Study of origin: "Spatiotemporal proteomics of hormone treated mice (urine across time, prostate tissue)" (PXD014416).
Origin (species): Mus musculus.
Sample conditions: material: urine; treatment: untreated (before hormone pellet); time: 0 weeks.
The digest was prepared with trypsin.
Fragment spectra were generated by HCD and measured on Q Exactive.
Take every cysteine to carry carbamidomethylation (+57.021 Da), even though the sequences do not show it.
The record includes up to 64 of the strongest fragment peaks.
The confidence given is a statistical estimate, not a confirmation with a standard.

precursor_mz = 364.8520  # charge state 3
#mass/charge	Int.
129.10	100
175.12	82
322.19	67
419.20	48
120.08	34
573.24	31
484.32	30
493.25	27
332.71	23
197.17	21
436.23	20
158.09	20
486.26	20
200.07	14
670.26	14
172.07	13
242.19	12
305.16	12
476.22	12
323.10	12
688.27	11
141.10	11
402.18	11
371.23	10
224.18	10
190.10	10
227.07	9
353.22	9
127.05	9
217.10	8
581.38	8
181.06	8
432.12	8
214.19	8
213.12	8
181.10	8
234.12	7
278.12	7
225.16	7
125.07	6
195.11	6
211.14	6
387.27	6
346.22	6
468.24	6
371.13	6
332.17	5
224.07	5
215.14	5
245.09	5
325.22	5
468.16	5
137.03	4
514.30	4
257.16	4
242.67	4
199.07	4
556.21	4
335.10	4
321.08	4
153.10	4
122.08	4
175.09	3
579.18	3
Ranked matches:
- KIEDNGNFR (0.99)
Elemental formula: C46H73N15O16; Mass error: -1.6 ppm; Share of listed intensity explained: 45%; Measured neutral mass: 1091.534 Da; Cleavage: one end was not made by the enzyme
Annotation: 120.08 = imm F | 158.09 = y1-NH3 | 175.12 = y1 | 214.19 = a2 | 224.18 = b2-H2O | 225.16 = b2-NH3 | 242.19 = b2 | 305.16 = y2-NH3 | 322.19 = y2 | 353.22 = b3-H2O | 371.23 = b3 | 419.20 = y3-NH3 | 436.23 = y3 | 468.24 = b4-H2O | 476.22 = y4-NH3 | 486.26 = b4 | 493.25 = y4